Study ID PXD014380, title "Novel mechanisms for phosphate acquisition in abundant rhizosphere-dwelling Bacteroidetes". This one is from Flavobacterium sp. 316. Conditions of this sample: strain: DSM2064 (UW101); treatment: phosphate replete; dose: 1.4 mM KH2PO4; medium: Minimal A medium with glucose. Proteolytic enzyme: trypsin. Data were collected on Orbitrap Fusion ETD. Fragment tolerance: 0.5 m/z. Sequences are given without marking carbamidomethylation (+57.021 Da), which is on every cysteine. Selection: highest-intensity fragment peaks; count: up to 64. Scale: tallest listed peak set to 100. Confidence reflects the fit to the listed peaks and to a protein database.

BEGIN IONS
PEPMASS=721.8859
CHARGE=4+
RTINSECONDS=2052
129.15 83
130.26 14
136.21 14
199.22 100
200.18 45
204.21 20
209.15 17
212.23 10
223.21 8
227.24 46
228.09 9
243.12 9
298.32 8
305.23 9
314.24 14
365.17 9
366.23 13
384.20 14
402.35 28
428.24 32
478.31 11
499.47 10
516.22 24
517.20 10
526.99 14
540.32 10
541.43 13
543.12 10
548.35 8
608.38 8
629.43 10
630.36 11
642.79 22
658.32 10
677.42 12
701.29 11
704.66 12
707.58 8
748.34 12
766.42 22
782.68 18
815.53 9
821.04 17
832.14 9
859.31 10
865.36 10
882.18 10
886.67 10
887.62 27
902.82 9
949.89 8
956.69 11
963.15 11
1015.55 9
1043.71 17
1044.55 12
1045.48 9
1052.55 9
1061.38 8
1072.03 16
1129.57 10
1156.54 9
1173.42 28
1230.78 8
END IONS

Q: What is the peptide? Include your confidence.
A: {"IIAKNPEHAHLFNDKINYHINPTGK": 0.99}

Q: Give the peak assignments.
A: 129.15 y1-H2O; 136.21 immonium Y; 199.22 a2; 204.21 y2; 209.15 b2-H2O; 227.24 b2; 298.32 b3; 305.23 y3; 402.35 y4; 516.22 y5; 517.20 y5 iso1; 540.32 b5; 629.43 y6; 766.42 y7 or b7; 782.68 y20 3+; 865.36 b15 2+; 887.62 y15 2+; 1043.71 y9; 1044.55 y9 iso1; 1156.54 y10; 1173.42 y20 2+

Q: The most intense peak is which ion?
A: The ion observed at m/z 199.22 is a2. It represents the first 2 residues (II), charge 1+, minus CO.

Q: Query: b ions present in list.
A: b2, b3, b5 and b15.